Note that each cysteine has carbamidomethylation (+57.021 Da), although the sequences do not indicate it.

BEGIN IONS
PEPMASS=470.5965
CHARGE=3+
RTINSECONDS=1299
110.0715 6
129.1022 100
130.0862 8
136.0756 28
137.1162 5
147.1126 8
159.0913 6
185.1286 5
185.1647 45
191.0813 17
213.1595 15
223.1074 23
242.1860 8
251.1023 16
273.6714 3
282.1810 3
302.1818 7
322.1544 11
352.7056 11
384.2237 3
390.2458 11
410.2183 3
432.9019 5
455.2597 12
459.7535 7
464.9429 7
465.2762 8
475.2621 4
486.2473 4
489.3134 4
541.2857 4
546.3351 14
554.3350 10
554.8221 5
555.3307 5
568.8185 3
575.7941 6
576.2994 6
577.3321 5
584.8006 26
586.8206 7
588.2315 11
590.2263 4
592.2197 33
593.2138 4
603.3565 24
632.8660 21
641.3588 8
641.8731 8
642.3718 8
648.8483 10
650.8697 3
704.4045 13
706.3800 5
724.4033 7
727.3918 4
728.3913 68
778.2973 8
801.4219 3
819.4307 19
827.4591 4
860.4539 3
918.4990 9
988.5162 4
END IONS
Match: LKSYVDTGGVSRK (prob. 0.99)
Modified residues: none
Elemental formula: C61H104N18O20
Precursor mass error: +0.2 ppm
Intensity explained: 45%
Order not shown by the fragments: S11-R12
Labelled peaks: 129.1022 -> y1-H2O, 130.0862 -> y1-NH3, 136.0756 -> Y immonium, 147.1126 -> y1, 242.1860 -> b2, 273.6714 -> y5++, 302.1818 -> y6++, 352.7056 -> y7++, 390.2458 -> y3, 410.2183 -> y8++, 432.9019 -> y12+++, 459.7535 -> y9++, 489.3134 -> y4, 541.2857 -> y10++, 546.3351 -> y5, 575.7941 -> y11-H2O++, 576.2994 -> y11-H2O++ M+1, 584.8006 -> y11++, 603.3565 -> y6, 648.8483 -> y12++, 704.4045 -> y7, 706.3800 -> b6, 801.4219 -> y8-H2O, 819.4307 -> y8, 918.4990 -> y9

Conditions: organism=Homo sapiens. Sample details: extract: whole proteome; method: triplex SILAC (light/medium/heavy), basic reversed-phase fractionation, Q Exactive; silac mix: light DMSO, medium lenalidomide 1 uM, heavy lenalidomide 10 uM; fraction: 01. Digestion enzyme: trypsin. Fragmentation used: HCD.